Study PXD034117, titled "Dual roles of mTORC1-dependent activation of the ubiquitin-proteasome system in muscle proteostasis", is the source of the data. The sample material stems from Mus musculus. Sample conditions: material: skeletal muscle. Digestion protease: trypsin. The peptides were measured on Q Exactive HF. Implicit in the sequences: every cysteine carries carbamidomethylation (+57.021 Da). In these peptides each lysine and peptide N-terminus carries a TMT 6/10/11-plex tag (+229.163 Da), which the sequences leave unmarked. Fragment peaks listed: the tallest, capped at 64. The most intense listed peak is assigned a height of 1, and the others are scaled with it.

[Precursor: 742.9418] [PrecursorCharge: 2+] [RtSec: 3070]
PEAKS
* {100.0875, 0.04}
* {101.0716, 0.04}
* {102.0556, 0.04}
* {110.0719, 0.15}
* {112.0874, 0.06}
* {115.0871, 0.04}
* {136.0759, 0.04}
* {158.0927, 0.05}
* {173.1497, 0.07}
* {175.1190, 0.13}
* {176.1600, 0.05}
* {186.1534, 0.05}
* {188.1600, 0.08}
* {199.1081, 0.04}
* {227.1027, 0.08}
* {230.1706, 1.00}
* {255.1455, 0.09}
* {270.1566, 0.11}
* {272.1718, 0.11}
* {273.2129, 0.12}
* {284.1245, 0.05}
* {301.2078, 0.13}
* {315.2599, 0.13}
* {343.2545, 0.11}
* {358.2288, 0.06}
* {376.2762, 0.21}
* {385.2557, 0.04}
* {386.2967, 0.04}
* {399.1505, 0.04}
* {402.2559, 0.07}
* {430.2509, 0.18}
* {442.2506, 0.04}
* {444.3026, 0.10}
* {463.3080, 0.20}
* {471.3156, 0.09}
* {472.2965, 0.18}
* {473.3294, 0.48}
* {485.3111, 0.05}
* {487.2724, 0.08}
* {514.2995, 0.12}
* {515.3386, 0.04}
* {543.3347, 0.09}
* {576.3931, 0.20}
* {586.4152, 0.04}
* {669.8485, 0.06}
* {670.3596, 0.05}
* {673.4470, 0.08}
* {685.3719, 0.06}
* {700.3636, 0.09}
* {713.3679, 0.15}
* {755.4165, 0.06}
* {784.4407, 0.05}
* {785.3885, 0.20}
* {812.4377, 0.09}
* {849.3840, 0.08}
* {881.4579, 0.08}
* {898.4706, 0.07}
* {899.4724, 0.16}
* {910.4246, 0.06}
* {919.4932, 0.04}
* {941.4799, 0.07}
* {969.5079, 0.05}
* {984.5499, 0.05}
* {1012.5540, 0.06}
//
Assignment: AEGPEVSLPK (99%)
Modifications: only the fixed ones
Elemental formula: C61[13C]8H115N13[15N]2O20
Matched intensity: 46%
From protein: AHNAK nucleoprotein (Ahnak, E9Q616)
Protein's organism: Mus musculus
Identified fragments: y1+ at 376.28, y2+ at 473.33, y3+ at 586.42, y4+ at 673.45, b1+ at 301.21, b2+ at 430.25, b3+ at 487.27, b5+ at 713.37, b6+ at 812.44, b7+ at 899.47, b8+ at 1012.55, b7-H2O+ at 881.46, a1+ at 273.21, a2+ at 402.26, a5+ at 685.37, a6+ at 784.44, internal-EGP at 284.12, Imm-E at 102.06, intact tag at 230.17